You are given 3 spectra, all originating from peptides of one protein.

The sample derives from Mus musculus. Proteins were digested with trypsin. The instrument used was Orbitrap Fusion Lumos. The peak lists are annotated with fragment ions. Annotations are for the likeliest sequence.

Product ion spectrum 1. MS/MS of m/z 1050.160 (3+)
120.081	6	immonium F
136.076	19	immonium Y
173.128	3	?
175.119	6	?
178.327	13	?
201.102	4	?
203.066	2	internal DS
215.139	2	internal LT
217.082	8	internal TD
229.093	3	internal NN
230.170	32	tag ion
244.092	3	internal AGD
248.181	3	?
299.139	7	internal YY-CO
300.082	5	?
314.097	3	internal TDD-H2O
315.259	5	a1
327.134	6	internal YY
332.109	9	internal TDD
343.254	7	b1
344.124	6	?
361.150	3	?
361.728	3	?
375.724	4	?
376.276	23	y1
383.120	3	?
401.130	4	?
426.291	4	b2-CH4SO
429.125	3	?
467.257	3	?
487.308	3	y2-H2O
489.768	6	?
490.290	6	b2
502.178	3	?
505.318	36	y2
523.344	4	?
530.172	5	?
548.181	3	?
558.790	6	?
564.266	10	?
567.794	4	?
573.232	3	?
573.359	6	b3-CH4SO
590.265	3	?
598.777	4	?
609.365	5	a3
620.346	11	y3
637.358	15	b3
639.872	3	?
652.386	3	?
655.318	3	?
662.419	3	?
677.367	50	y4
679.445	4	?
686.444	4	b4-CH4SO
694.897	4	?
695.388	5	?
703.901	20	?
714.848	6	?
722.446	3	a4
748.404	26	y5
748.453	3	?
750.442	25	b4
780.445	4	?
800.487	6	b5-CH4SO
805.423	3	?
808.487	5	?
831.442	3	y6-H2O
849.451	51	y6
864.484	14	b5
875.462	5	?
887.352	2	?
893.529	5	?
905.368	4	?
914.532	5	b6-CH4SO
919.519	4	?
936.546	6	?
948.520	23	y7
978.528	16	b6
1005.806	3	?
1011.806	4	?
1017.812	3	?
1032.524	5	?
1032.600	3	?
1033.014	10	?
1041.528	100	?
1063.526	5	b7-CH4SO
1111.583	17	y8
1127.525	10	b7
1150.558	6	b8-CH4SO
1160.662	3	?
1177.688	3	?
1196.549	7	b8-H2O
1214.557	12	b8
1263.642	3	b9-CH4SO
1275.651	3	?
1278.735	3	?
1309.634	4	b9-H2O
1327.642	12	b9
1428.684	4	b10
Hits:
#1 (tmt)-IM(ox)FINNC(mmts)SLTDDSEYYVTAGDEK(tmt) (99%)

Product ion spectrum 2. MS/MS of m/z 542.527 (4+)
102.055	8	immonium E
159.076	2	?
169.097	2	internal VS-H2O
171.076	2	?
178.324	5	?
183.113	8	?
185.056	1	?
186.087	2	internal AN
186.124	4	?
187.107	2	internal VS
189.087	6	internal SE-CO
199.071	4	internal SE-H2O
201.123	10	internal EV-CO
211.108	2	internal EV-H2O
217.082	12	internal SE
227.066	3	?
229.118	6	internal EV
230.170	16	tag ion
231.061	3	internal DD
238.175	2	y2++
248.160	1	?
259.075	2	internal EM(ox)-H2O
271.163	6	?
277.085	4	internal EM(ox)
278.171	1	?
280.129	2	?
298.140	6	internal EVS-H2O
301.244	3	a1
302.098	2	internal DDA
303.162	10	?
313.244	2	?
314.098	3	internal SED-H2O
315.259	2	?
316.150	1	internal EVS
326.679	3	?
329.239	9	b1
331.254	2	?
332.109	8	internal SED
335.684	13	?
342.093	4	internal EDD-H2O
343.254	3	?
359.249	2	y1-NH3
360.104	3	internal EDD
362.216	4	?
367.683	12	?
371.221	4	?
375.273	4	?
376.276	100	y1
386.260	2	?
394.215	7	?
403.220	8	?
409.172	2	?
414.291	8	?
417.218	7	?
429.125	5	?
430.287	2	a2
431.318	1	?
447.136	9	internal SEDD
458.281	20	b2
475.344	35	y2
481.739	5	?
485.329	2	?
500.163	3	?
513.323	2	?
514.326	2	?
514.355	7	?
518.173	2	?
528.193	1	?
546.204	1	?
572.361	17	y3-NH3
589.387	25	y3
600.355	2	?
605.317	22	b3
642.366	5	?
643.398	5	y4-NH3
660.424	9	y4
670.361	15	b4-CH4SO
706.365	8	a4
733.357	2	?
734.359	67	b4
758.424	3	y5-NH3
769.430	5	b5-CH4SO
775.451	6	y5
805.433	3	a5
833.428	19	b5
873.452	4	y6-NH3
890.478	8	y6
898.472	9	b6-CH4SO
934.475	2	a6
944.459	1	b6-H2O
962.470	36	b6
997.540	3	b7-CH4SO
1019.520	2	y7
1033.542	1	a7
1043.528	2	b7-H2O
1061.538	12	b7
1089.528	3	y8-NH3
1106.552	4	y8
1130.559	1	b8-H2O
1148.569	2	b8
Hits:
#1 (tmt)-VEM(ox)EVEVSEDDANVK(tmt) (99%)

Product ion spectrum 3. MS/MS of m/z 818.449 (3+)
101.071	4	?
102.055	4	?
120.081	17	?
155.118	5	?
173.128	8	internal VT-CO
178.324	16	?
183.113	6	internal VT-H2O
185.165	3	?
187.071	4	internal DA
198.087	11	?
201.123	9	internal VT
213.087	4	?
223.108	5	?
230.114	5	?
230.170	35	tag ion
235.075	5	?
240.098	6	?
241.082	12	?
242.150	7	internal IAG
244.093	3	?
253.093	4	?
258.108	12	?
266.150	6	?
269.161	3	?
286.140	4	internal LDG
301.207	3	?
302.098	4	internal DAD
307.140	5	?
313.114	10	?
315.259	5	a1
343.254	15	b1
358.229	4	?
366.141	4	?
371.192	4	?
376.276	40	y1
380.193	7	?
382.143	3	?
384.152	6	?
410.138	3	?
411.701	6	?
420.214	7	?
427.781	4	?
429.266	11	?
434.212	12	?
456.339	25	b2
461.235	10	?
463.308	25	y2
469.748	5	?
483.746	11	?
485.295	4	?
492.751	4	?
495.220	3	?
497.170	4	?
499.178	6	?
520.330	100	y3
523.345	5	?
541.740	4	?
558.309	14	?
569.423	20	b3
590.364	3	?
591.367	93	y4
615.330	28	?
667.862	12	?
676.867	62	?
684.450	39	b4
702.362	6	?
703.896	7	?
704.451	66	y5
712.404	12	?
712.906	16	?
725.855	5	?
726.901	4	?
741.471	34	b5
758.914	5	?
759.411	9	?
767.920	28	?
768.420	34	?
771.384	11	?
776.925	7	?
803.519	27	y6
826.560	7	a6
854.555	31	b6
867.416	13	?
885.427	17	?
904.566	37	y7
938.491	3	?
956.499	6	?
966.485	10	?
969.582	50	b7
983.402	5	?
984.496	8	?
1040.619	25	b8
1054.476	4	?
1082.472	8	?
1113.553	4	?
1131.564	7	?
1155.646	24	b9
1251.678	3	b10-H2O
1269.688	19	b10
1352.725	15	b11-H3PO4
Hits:
#1 (tmt)-IILDGLDADNT(ph)VTVIAGSK(tmt) (99%)

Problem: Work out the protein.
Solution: Myosin-binding protein C, slow-type (Mybpc1, A0A571BEN1).

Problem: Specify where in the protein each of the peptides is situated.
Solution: IMFINNCSLTDDSEYYVTAGDEK (295-317), VEMEVEVSEDDANVK (346-360), IILDGLDADNTVTVIAGSK (511-529).

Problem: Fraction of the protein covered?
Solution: 5% of the protein: 57 of 1139 residues.